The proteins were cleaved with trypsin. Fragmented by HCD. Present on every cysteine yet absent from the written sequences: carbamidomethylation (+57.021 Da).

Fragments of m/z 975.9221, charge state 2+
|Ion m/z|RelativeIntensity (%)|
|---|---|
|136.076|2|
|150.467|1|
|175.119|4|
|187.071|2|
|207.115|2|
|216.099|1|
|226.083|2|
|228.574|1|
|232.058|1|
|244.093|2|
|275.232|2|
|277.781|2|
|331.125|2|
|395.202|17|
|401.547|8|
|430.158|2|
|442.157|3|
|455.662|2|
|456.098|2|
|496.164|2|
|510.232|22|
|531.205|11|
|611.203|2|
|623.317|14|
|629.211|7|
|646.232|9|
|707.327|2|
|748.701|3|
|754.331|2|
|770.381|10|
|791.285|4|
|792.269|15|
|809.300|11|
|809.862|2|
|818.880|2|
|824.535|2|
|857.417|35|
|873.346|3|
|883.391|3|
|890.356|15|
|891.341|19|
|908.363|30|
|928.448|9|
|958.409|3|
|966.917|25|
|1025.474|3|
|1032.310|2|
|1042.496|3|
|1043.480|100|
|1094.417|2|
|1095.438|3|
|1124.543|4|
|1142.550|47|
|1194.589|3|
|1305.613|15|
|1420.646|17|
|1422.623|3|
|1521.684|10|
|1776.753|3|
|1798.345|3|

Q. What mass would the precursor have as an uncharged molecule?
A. The expression (m/z − 1.00728) × 2 evaluates to 1949.830 Da.

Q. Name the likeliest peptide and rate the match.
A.
- GEENTDYVN[+0.9840]ASFIDGYR (very strong)

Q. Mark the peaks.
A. 1043.480 y_9; 1142.550 y_10; 857.417 y_7; 908.363 b_8; 966.917 parent-H2O²⁺; 510.232 y_4; 891.341 b_8-NH3; 395.202 y_3; 1420.646 y_12; 1305.613 y_11; 890.356 b_8-H2O; 792.269 b_7-NH3; 623.317 y_5; 809.300 b_7; 531.205 b_5; 770.381 y_6; 1521.684 y_13; 928.448 y_8; 646.232 b_6; 629.211 b_6-NH3; 791.285 b_7-H2O; 175.119 y_1; 1124.543 y_10-H2O; 1025.474 y_9-H2O; 809.862 y_14-NH3²⁺; 244.093 EN internal; 430.158 b_4; 331.125 NTD internal; 187.071 b_2; 136.076 imm(Y); 226.083 EN-H2O internal; 216.099 NT internal